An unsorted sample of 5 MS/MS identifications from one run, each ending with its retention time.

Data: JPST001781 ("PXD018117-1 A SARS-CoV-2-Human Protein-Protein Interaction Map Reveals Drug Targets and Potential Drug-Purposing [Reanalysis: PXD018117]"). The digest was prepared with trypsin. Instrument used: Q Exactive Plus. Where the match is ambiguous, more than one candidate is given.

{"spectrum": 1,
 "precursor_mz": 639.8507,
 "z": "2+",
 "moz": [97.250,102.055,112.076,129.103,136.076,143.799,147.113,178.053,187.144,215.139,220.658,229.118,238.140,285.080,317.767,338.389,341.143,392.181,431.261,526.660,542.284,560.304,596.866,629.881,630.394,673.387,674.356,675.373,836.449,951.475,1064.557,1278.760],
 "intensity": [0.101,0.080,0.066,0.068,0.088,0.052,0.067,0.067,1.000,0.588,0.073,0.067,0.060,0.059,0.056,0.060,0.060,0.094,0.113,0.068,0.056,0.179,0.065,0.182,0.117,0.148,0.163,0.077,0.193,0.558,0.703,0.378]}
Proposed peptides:
1. TLLDYIEGNIK, very strong, 99%
Fragment matches:
ion	m/z
imm E	102.055
y1-H2O	129.103
imm Y	136.076
y1	147.113
a2	187.144
b2	215.139
LD internal	229.118
LDY internal	392.181
y4	431.261
y5	560.304
y6	673.387
y7	836.449
y8	951.475
y9	1064.557
tR = 52.1 min

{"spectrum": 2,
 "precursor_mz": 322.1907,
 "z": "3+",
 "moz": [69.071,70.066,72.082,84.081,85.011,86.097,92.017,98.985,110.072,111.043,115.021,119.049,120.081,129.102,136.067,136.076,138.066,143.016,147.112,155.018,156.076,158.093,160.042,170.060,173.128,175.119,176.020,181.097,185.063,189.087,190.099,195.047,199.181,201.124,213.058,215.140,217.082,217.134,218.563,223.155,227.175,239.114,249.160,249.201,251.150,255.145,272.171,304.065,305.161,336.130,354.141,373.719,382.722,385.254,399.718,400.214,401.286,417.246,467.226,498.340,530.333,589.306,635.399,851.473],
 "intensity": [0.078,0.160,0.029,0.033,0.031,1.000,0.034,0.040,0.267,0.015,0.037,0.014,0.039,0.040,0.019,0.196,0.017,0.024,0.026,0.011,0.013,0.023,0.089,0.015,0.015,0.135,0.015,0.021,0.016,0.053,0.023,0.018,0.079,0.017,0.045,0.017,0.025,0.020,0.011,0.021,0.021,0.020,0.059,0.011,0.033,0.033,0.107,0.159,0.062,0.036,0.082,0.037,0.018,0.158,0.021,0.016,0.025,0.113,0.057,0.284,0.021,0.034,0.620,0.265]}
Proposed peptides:
1. ISEHLLPR, very strong, 99%
Fragment matches:
ion	m/z
imm P	70.066
imm L/I	86.097
imm H	110.072
y1-NH3	158.093
a2	173.128
y1	175.119
SE-CO internal	189.087
LL-CO internal	199.181
b2	201.124
SE internal	217.082
HL-CO internal	223.155
LL internal	227.175
HL internal	251.150
y2-NH3	255.145
y2	272.171
SEH-H2O internal	336.130
SEH internal	354.141
y6-H2O²⁺	373.719
y6²⁺	382.722
y3	385.254
b4	467.226
y4	498.340
y5	635.399
y7	851.473
tR = 21.7 min

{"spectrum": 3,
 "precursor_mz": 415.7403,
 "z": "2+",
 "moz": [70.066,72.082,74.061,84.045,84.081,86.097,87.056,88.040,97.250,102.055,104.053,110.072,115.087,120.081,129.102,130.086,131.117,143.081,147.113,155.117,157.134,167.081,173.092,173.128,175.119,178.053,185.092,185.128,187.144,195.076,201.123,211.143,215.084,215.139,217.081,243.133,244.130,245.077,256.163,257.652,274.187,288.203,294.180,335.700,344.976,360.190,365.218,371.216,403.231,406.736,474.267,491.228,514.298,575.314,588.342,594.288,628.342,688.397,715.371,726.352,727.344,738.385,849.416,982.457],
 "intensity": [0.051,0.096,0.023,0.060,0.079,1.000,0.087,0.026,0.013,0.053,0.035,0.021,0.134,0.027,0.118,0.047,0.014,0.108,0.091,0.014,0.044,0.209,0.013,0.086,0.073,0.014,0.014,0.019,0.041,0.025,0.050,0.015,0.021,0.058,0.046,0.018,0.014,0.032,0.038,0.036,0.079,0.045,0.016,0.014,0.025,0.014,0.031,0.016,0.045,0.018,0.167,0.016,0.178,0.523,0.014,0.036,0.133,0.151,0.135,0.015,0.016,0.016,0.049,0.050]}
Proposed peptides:
1. AAITAEVR, very strong, 99%
Fragment matches:
ion	m/z
imm V	72.082
imm T	74.061
imm E-H2O	84.045
imm L/I	86.097
imm E	102.055
a2	115.087
b2	143.081
AI-CO internal	157.134
TA internal	173.092
y1	175.119
AI internal	185.128
IT-CO internal	187.144
IT internal	215.139
b3	256.163
y2	274.187
y6-H2O²⁺	335.700
y7-H2O²⁺	371.216
y3	403.231
parent-H2O²⁺	406.736
y4	474.267
y5	575.314
y6	688.397
tR = 17.8 min

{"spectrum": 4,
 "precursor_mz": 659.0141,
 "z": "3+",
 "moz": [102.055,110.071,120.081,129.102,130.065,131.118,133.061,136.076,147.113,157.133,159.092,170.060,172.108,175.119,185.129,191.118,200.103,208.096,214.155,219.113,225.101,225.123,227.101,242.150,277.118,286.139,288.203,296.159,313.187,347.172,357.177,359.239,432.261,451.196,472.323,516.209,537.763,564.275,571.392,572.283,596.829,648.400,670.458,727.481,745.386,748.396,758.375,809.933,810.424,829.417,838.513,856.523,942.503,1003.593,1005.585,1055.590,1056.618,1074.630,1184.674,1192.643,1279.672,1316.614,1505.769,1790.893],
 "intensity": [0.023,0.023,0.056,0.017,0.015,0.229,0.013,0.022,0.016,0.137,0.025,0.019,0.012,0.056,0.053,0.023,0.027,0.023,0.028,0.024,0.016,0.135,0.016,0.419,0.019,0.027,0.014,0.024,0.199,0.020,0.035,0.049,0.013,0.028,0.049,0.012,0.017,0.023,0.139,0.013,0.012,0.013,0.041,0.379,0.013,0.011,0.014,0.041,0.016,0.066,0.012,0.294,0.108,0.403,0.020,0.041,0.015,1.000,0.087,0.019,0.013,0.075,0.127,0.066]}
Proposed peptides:
1. ALGDIPESHILAVSSFYR, very strong, 99%
Fragment matches:
ion	m/z
imm E	102.055
imm H	110.071
imm F	120.081
imm Y	136.076
a2	157.133
y1	175.119
b2	185.129
a3	214.155
b3	242.150
LGD internal	286.139
b4	357.177
PESH internal	451.196
PESHI internal	564.275
y4	572.283
y10²⁺	596.829
y6	758.375
y14²⁺	809.933
b16-H2O²⁺	810.424
y7	829.417
y8	942.503
y9	1055.590
y10	1192.643
y11	1279.672
y13	1505.769
y16	1790.893
tR = 45.7 min

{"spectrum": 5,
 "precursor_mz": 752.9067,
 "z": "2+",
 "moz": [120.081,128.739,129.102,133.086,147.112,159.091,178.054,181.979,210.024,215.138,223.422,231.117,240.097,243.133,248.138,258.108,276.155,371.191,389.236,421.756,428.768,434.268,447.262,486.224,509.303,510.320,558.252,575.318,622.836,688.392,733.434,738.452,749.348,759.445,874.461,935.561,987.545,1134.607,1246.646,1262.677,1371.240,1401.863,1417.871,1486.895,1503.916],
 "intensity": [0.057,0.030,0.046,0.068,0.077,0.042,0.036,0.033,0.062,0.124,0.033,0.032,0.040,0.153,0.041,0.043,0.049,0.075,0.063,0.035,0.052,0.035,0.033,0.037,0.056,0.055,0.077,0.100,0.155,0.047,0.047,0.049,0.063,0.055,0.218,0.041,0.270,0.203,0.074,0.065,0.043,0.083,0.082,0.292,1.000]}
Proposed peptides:
1. IEQFLDALWLEK, very strong, 99%
Fragment matches:
ion	m/z
imm F	120.081
y1-H2O	129.102
y1	147.112
imm W	159.091
a2	215.138
EQ-H2O internal	240.097
b2	243.133
EQ internal	258.108
y2	276.155
b3	371.191
y3	389.236
y4	575.318
y10-H2O²⁺	622.836
y5	688.392
y6	759.445
y7	874.461
y8	987.545
y9	1134.607
y10	1262.677
tR = 54.7 min